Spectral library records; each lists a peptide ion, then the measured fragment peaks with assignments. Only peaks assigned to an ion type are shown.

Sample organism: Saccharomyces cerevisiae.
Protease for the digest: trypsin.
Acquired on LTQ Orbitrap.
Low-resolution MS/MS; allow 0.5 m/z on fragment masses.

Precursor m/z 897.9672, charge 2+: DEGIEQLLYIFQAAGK
mz:1648.7 ab:8 b15
mz:1592.7 ab:36 b14 isotope
mz:1591.6 ab:66 b14
mz:1521.7 ab:13 b13 isotope
mz:1520.5 ab:24 b13
mz:1450.4 ab:10 b12 isotope
mz:1449.5 ab:29 b12
mz:1381.7 ab:16 y12 isotope
mz:1380.6 ab:40 y12
mz:1322.6 ab:19 b11 isotope
mz:1321.5 ab:41 b11
mz:1252.6 ab:7 y11 isotope
mz:1251.7 ab:22 y11
mz:1175.6 ab:25 b10 isotope
mz:1174.4 ab:80 b10
mz:1157.2 ab:7 b10-H2O isotope
mz:1156.3 ab:12 b10-H2O
mz:1124.7 ab:6 y10 isotope
mz:1123.6 ab:34 y10
mz:1062.6 ab:9 b9 isotope
mz:1061.5 ab:43 b9
mz:1043.4 ab:12 b9-H2O
mz:1011.5 ab:20 y9 isotope
mz:1010.5 ab:70 y9
mz:888.8 ab:25 parent-H2O++
mz:880.4 ab:48 b8-H2O or y8-NH3
mz:840.6 ab:10 y15++
mz:831.6 ab:12 y15-H2O++
mz:786.4 ab:8 b7 isotope
mz:785.4 ab:53 b7
mz:735.4 ab:10 y7 isotope
mz:734.4 ab:78 y7
mz:622.4 ab:18 y6 isotope
mz:621.4 ab:100 y6
mz:603.4 ab:5 y6-H2O
mz:544.3 ab:7 b5
mz:474.3 ab:29 y5
mz:415.3 ab:8 b4
mz:346.2 ab:19 y4
mz:302.1 ab:8 b3
How sure: secure

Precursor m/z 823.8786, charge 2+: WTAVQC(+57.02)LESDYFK
mz:1360.6 ab:24 y11 isotope
mz:1359.7 ab:100 y11
mz:1353.5 ab:12 b11
mz:1289.6 ab:19 y10 isotope
mz:1288.6 ab:45 y10
mz:1189.5 ab:97 y9
mz:1172.6 ab:49 b10-H2O or y9-NH3
mz:1075.4 ab:12 b9
mz:1061.4 ab:95 y8
mz:988.4 ab:14 b8
mz:901.4 ab:29 y7
mz:815.3 ab:35 parent-H2O++
mz:789.5 ab:17 y6 isotope
mz:788.5 ab:82 y6
mz:731.0 ab:15 y12++
mz:660.3 ab:13 y5 isotope
mz:659.4 ab:57 y5
mz:595.6 ab:11 y9++
mz:586.4 ab:26 b5
mz:572.3 ab:15 y4
mz:569.4 ab:13 b5-NH3
mz:458.2 ab:17 b4
mz:457.3 ab:21 y3
mz:430.3 ab:13 a4
mz:359.2 ab:13 b3
mz:341.2 ab:30 b3-H2O
mz:288.2 ab:10 b2
How sure: secure